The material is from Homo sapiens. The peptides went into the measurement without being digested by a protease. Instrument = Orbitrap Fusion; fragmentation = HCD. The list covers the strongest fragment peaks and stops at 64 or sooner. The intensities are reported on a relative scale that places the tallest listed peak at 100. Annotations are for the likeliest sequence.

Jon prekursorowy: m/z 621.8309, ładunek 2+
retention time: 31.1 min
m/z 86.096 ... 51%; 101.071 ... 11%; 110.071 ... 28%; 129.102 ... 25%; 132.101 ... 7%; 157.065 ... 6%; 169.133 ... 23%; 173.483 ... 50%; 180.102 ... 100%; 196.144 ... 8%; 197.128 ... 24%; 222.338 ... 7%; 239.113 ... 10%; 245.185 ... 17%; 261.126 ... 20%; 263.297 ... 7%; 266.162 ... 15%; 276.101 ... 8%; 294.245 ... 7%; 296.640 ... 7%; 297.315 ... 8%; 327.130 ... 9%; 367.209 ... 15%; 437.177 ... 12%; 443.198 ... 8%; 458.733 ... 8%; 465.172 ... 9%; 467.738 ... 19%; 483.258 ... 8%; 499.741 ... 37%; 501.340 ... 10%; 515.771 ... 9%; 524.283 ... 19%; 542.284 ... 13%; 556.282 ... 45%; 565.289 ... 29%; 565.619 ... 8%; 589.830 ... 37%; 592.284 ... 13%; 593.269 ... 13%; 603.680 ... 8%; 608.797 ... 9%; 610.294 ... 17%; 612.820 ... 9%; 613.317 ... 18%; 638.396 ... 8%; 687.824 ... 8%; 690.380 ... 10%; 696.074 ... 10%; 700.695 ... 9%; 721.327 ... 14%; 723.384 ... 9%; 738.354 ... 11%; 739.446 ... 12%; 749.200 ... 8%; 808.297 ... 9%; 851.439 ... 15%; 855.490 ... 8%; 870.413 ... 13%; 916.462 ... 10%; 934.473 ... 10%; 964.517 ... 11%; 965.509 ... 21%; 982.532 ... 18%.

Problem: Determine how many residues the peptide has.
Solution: The peptide has 10 residues.

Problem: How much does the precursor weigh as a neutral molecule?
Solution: Result 1241.647 Da; calc: (m/z − 1.00728) × 2.

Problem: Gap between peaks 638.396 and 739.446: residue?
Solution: That is a gap of 101.050, so it matches threonine (T) (residue mass 101.048).

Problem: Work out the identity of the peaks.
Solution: y1 +L = 132.101, y2 +L = 245.185, y4 +KQ = 501.340, y5 +H = 638.396, y6 +T = 739.446, y8 +QD = 982.532, y9++ +M[+15.9949] = 565.289, b2 +LM[+15.9949] = 261.126, b7 = 870.413, b8++ +Q = 499.741, b9++ +L = 556.282, y8-H2O = 964.517, y8-NH3 = 965.509, y8-NH3++ = 483.258, b2-CH4SO = 197.128, b8-CH4SO = 934.473, prec-CH4SO++ = 589.830, prec-H2O++ = 612.820, prec-NH3++ = 613.317, int THK = 367.209, imm. L/I = 86.096, imm. Q = 101.071, imm. H = 110.071

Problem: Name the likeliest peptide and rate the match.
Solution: LM[+15.9949]QDTHKQLL
Probability correct: 99%
Next best: -

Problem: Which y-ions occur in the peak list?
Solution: y1, y2, y4, y5, y6, y8 and y9.

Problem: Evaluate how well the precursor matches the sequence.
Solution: Error +2.8 ppm vs. calculated m/z 621.8292.